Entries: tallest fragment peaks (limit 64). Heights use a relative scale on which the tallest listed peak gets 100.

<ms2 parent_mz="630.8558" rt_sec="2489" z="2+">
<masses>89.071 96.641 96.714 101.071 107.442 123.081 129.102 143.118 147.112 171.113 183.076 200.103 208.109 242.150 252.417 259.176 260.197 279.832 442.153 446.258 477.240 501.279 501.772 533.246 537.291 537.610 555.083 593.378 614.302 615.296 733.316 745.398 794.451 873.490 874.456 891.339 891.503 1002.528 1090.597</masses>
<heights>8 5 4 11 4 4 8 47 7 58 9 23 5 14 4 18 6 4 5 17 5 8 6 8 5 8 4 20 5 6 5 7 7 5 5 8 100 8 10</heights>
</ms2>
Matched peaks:
ion	m/z
immonium Q	101.071
y1-H2O	129.102
a2	143.118
y1	147.112
b2	171.113
internal-AQ	200.103
b3	242.150
y2	260.197
y8++	446.258
y9-H2O++	501.279
y9-NH3++	501.772
internal-PSNPH	533.246
y10-NH3++	537.291
y5	593.378
y7	794.451
y8-H2O	873.490
y8	891.503
y9-NH3	1002.528
y10	1090.597
Best hit: AVAQPSNPHVLK
Probability: 0.99
Competing matches: none found
Calculated mass: 1259.6986 Da
Matched intensity: 75%
Observed mass: 1259.697 Da
Order not fixed by the main ion series: A1-V2, S6-N7, P8-V10

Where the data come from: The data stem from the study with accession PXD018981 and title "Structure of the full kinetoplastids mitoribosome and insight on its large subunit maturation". The study covers Leishmania tarentolae and Trypanosoma cruzi cruzi. The digesting enzyme was trypsin. Measurements were performed with Q Exactive as the instrument.